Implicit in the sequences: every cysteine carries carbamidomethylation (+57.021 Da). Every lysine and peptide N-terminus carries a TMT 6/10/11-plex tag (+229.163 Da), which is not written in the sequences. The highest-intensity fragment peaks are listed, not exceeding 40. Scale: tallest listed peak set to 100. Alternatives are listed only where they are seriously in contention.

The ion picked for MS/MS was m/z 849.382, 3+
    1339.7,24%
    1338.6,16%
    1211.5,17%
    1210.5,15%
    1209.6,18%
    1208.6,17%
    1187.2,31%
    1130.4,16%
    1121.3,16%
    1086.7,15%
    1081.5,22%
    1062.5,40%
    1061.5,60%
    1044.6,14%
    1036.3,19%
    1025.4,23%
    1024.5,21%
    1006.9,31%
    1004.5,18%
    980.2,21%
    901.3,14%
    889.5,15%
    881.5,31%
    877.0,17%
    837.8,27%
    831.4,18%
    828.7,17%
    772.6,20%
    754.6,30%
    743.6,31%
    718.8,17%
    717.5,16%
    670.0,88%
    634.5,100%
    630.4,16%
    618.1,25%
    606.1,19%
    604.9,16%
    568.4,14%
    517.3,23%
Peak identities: 517.3 [y4], 604.9 [y11++], 630.4 [y5], 634.5 [b3 or b8++], 670.0 [b9++], 717.5 [y6], 743.6 [b10++], 889.5 [y8], 1004.5 [y9], 1024.5 [b6], 1061.5 [y10], 1062.5 [y10 isotope], 1208.6 [y11], 1338.6 [b9]
Assignment: MCINM[Oxidation]EWGAFGDDGSLNDIR (50%) or M[Oxidation]CINMEWGAFGDDGSLNDIR (50%)
Protein match: Hexokinase-2 (HK2, P52789); Residues: 255-274; Organism: Homo sapiens; Precursor neutral mass: 2545.124 Da

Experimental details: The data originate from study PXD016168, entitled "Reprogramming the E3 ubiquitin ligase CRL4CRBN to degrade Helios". The sample is from Homo sapiens. The protease used was trypsin. These are CID spectra acquired on Orbitrap Fusion Lumos. Low-resolution MS/MS; allow 0.5 m/z on fragment masses.